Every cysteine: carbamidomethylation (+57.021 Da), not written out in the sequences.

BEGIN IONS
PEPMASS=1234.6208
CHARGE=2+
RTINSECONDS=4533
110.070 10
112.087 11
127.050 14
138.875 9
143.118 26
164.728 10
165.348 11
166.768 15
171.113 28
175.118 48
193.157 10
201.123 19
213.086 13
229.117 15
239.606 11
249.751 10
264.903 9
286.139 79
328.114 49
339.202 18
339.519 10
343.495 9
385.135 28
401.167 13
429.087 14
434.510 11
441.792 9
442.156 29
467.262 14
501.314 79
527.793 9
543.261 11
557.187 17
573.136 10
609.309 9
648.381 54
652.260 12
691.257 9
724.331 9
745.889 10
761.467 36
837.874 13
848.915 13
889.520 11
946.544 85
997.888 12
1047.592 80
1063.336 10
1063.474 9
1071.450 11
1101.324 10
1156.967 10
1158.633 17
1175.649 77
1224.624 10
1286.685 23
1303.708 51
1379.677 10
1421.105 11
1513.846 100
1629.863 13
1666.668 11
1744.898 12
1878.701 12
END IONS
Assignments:
ion	m/z
y14	1513.846
y9	946.544
y10	1047.592
b3	286.139
y5	501.314
y11	1175.649
y6	648.381
y12	1303.708
internal-PDD	328.114
y1	175.118
y7	761.467
internal-GPDD	385.135
b2	171.113
a2	143.118
y12-NH3	1286.685
internal-LD-CO	201.123
internal-PLQ	339.202
y11-NH3	1158.633
internal-LD	229.117
internal-PLQQ	467.262
internal-PD	213.086
internal-DLN[Deamidated]G	401.167
y8	889.520
imm R-NH3	112.087
Likeliest peptide: GLDLN[Deamidated]GGPDDPLQQTGQLFGGLVR, probability 98%
Monoisotopic mass: 2467.2343 Da; Precursor error: -2.9 ppm; Matched intensity: 68%; Protein match: Band 3 anion transport protein (SLC4A1, P02730); Location: 361-384; Residues whose order the peaks leave open: G1-L2, L4-D10, P11-L12, G20-V23

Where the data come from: Sampled organism(s): Homo sapiens. Recorded for this sample: clinical group: histologically normal; time: adult; material: kidney; extract: SDS-PAGE gel protein fractionation; method: gel fractionation, LTQ Orbitrap Velos; fraction: 31. For digestion, trypsin was used. Ions fragmented via HCD.